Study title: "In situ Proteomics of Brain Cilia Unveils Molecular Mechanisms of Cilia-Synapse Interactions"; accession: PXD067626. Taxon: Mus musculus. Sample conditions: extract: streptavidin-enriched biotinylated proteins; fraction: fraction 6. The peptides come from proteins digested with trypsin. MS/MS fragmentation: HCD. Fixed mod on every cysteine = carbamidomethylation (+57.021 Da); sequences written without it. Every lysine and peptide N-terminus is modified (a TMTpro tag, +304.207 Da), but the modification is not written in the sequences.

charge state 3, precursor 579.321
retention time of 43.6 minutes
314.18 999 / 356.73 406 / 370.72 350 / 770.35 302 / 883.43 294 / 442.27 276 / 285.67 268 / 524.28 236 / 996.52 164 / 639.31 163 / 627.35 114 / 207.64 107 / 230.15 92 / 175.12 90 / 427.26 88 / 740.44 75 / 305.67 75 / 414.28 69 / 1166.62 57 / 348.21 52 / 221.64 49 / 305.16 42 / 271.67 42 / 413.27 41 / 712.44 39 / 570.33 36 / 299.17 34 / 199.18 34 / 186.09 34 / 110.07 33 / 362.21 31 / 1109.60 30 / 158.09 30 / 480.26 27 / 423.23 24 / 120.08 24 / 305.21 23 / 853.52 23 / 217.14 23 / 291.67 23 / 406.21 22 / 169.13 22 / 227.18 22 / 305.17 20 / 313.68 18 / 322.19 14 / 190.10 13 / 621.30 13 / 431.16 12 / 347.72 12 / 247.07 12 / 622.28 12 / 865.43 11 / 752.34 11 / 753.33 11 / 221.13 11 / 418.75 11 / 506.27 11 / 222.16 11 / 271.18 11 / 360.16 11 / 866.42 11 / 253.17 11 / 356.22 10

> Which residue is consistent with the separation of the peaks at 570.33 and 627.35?
The observed gap, 57.02, agrees with the residue mass of glycine (G), 57.02.

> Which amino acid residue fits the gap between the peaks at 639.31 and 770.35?
The step is 131.04; methionine (M) has residue mass 131.04 and matches it.

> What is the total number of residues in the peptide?
It has 12 residues.

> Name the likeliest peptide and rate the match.
1. HQGLLLMDTTFR (secure, 99%)

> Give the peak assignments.
175.12 is y1 | 322.19 is y2 | 423.23 is y3 | 524.28 is y4 | 639.31 is y5 | 770.35 is y6 | 883.43 is y7 | 996.52 is y8 | 1109.60 is y9 | 1166.62 is y10 | 442.27 is b1 | 221.64 is b1 2+ | 570.33 is b2 | 285.67 is b2 2+ | 627.35 is b3 | 314.18 is b3 2+ | 740.44 is b4 | 370.72 is b4 2+ | 853.52 is b5 | 427.26 is b5 2+ | 158.09 is y1-NH3 | 305.16 is y2-NH3 | 406.21 is y3-NH3 | 506.27 is y4-H2O | 621.30 is y5-H2O | 622.28 is y5-NH3 | 752.34 is y6-H2O | 753.33 is y6-NH3 | 865.43 is y7-H2O | 305.17 is b3-H2O 2+ | 305.67 is b3-NH3 2+ | 362.21 is b4-NH3 2+ | 418.75 is b5-NH3 2+ | 414.28 is a1 | 712.44 is a4 | 186.09 is int. QG | 199.18 is int. LL-CO | 227.18 is int. LL | 247.07 is int. MD | 299.17 is int. QGL | 360.16 is int. LMD | 110.07 is immonium H | 120.08 is immonium F | 305.21 is tag ion

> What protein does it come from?
Pyruvate carboxylase, mitochondrial (Pc, Q05920), residues 560 to 571; it is shared, with other genes numbering 1.

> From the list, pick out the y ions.
y1, y2, y3, y4, y5, y6, y7, y8, y9 and y10.

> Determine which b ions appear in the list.
b1, b2, b3, b4 and b5.